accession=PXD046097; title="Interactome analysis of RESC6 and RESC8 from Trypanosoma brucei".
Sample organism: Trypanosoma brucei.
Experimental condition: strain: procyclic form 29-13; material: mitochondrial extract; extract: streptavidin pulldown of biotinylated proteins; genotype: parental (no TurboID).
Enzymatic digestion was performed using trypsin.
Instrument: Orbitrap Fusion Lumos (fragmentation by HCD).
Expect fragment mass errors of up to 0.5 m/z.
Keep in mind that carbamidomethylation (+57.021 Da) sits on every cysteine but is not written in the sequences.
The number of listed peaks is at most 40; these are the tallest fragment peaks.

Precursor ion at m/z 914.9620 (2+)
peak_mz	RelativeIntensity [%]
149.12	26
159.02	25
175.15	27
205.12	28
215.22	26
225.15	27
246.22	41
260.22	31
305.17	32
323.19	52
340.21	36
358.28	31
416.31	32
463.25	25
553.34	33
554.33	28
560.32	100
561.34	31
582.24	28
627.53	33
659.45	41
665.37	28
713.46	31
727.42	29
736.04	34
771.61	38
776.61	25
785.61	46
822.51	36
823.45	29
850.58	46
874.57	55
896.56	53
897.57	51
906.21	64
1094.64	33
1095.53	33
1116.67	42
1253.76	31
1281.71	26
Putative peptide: EIDFAHNQPSHHGVIK
ID confidence: 99%
Chemical formula: C81H121N25O24
Theoretical neutral mass: 1827.9016 Da
Precursor mass error: +4.3 ppm
Bonds covered: 9 of 15
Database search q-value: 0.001
From protein: Acetyl-CoA carboxylase, putative (Tb08.10K10.720, Q57YR7)
Taxon: Trypanosoma brucei
Order not fixed by the main ion series: I2-D3, F4-A5, N7-Q8, P9-H11, I15-K16
Annotation:
a2+: 215.22
b2-H2O+: 225.15
y2+: 260.22
b3-H2O+: 340.21
b3+: 358.28
y4+: 416.31
y5+: 553.34
y11++: 627.53
b6+: 713.46
b13++: 736.04
b14-H2O++: 776.61
b14++: 785.61
y15++: 850.58
y8+: 874.57
prec-H2O++: 906.21
y10+: 1116.67
y11+: 1253.76